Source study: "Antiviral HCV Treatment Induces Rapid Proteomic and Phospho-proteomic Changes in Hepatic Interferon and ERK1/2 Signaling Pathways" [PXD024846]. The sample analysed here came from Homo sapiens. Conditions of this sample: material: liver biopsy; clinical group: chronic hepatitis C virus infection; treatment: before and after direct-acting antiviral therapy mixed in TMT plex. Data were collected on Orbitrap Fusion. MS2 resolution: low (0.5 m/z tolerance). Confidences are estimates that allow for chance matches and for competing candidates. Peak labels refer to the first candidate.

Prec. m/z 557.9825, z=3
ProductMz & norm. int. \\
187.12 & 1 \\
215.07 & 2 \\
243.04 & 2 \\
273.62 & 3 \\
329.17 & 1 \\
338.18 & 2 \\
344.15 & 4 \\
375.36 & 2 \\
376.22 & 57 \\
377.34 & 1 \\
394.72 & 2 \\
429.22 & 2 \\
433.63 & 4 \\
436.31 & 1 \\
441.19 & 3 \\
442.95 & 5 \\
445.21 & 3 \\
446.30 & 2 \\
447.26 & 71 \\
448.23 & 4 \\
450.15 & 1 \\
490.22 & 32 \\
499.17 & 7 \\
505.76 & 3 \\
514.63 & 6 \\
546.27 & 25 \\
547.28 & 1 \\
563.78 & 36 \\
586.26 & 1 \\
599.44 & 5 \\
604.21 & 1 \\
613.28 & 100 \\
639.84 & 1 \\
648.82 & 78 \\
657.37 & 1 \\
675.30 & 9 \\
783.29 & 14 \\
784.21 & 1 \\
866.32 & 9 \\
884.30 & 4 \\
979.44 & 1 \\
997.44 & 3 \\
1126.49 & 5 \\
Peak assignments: 376.22 y1 +K[TMT6plex]; 447.26 y2 +A; 546.27 y3 +V; 273.62 y3 2+; 675.30 y4 +E; 394.72 y5 2+ +L; 445.21 y6 2+ +T; 783.29 b5; 884.30 b6 +T; 997.44 b7 +L; 499.17 b7 2+; 1126.49 b8 +E; 563.78 b8 2+; 613.28 b9 2+ +V; 648.82 b10 2+ +A; 429.22 y2-H2O; 586.26 b4-H3PO4; 866.32 b6-H2O; 433.63 b6-H2O 2+; 490.22 b7-H2O 2+; 514.63 b8-H3PO4 2+; 377.34 y1 M+1; 448.23 y2 M+1; 547.28 y3 M+1; 784.21 b5 M+1
Potential peptides:
  [TMT6plex]-TSS[Phospho]VVTLEVAK[TMT6plex]: 0.50
  [TMT6plex]-TS[Phospho]SVVTLEVAK[TMT6plex]: 0.35
  [TMT6plex]-T[Phospho]SSVVTLEVAK[TMT6plex]: 0.10
The fragments leave the site open.
Protein's organism: Homo sapiens; Observed mass: 1670.926 Da